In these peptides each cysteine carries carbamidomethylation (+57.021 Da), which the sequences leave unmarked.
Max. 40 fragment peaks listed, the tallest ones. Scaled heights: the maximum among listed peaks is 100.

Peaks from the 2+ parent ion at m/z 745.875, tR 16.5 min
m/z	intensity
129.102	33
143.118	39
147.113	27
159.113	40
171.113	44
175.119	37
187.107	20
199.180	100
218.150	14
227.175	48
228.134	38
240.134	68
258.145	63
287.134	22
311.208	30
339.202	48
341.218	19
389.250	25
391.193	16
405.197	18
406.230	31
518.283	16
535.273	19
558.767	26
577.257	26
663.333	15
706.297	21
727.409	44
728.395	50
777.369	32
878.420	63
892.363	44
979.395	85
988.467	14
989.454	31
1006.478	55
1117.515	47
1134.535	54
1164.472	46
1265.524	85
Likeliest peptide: GLSVQQTNQESTAK (firm, 99%)
Modifications: none
Chemical formula: C60H103N19O25
Theoretical neutral mass: 1489.7372 Da
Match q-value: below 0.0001
Order taken from the database: G1-L2, S11-T12
Fragment annotation:
129.102	33	y1-H2O
143.118	39	a2
147.113	27	y1
159.113	40	SV-CO internal
171.113	44	b2
175.119	37	n/a
187.107	20	SV internal
199.180	100	n/a
218.150	14	y2
227.175	48	n/a
228.134	38	VQ internal
240.134	68	b3-H2O
258.145	63	b3
287.134	22	n/a
311.208	30	n/a
339.202	48	b4-H2O
341.218	19	n/a
389.250	25	n/a
391.193	16	n/a
405.197	18	n/a
406.230	31	y4
518.283	16	n/a
535.273	19	y5
558.767	26	y10-H2O++
577.257	26	n/a
663.333	15	y6
706.297	21	n/a
727.409	44	n/a
728.395	50	n/a
777.369	32	y7
878.420	63	y8
892.363	44	n/a
979.395	85	n/a
988.467	14	y9-H2O
989.454	31	y9-NH3
1006.478	55	y9
1117.515	47	y10-NH3
1134.535	54	y10
1164.472	46	n/a
1265.524	85	n/a
Looks chimeric with: LITGQSGEEGESER, 2+, precursor 746.35. Ions: 175.12 is y1; 227.18 is b2; 391.19 is y3; 577.26 is y5; 706.30 is y6; 892.36 is y8; 979.40 is y9; 1164.47 is y11; 1265.52 is y12

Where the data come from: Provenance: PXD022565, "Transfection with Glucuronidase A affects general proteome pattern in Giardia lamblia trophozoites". The material is from Giardia duodenalis assemblage B. Experimental condition: strain: WBC6; material: trophozoites; genotype: wild type (untransfected); medium: modified TYI-S-33. Proteins were cut into peptides with trypsin. Fragment spectra were generated by HCD and measured on Q Exactive HF.